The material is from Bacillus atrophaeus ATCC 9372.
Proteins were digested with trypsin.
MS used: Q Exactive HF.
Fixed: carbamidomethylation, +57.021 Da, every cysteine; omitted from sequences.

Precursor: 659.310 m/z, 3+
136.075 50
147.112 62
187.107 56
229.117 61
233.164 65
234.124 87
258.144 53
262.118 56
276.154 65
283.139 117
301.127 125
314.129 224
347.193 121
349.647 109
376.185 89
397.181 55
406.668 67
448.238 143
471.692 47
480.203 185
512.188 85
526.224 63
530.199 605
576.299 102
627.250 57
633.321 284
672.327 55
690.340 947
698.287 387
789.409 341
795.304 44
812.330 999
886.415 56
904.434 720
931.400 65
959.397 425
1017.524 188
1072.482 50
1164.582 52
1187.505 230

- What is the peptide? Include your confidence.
  #1 HYGGDPANFLDVGGGATAEK | 99%

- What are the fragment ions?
  136.075  Y immonium
147.112  y(1)
229.117  int LD
234.124  int NF-CO
258.144  y(2)-H2O
262.118  int NF
276.154  y(2)
283.139  int PAN
301.127  b(2)
314.129  b(6)^2+
347.193  y(3)
349.647  b(7)^2+
376.185  int FLD
406.668  b(8)^2+
448.238  y(4)
471.692  b(9)-NH3^2+
480.203  b(9)^2+
512.188  b(5)-H2O
530.199  b(5)
576.299  y(6)
627.250  b(6)
633.321  y(7)
672.327  y(8)-H2O
690.340  y(8)
698.287  b(7)
789.409  y(9)
795.304  b(8)-NH3
812.330  b(8)
904.434  y(10)
931.400  a(9)
959.397  b(9)
1017.524  y(11)
1072.482  b(10)
1164.582  y(12)
1187.505  b(11)

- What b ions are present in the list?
  b2, b5, b6, b7, b8, b9, b10 and b11.

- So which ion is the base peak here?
  Assignment for m/z 812.330: b(8), i.e. the first 8 residues (HYGGDPAN), charge 1+.

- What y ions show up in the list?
  y1, y2, y3, y4, y6, y7, y8, y9, y10, y11 and y12.

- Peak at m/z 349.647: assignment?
  The peak at m/z 349.647 is assigned to b(7)^2+, which represents the first 7 residues (HYGGDPA), charge 2+.